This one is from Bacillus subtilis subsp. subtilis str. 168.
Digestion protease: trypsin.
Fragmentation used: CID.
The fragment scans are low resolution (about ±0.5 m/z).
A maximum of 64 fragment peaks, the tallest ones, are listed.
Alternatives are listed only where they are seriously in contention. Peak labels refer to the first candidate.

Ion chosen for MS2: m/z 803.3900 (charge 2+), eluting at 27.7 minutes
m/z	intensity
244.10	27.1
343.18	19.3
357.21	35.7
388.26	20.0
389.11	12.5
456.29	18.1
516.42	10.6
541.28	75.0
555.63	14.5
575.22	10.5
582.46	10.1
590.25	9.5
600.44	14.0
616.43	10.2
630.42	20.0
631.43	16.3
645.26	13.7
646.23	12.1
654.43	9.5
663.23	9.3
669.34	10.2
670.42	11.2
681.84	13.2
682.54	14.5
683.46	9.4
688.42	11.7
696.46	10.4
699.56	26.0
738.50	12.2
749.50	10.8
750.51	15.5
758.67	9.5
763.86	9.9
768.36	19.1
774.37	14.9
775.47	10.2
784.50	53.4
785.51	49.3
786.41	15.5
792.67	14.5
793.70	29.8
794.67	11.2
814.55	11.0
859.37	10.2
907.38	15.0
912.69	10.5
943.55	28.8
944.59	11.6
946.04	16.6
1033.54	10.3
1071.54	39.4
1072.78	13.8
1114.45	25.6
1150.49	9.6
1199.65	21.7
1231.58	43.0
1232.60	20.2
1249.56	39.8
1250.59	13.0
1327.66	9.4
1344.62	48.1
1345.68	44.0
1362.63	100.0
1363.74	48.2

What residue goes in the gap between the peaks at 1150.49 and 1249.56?
The step is 99.07; valine (V) has residue mass 99.07 and matches it.

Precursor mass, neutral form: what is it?
Subtract 1.00728 from the m/z and multiply the result by 2: 1604.765 Da.

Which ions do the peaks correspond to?
y3 (357.21) | y4 (456.29) | y7 (699.56) | y8 (814.55) | y9 (943.55) | y10 (1071.54) | y11 (1199.65) | y11(2+) (600.44) | y12(2+) (681.84) | b5 (663.23) | b7 (907.38) | b10 (1150.49) | b11 (1249.56) | b5-H2O (645.26) | b6-H2O (774.37) | b11-H2O (1231.58) | b12-H2O (1344.62) | b2 or y2 (244.10) | y12 or b12 (1362.63) | y9+i (944.59) | b11-H2O+i (1232.60) | b11+i (1250.59) | b12-H2O+i (1345.68)

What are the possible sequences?
ENYQQEDGSVVIPK - 0.99

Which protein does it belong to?
Serine--tRNA ligase (serS, P37464), residues 398 to 411.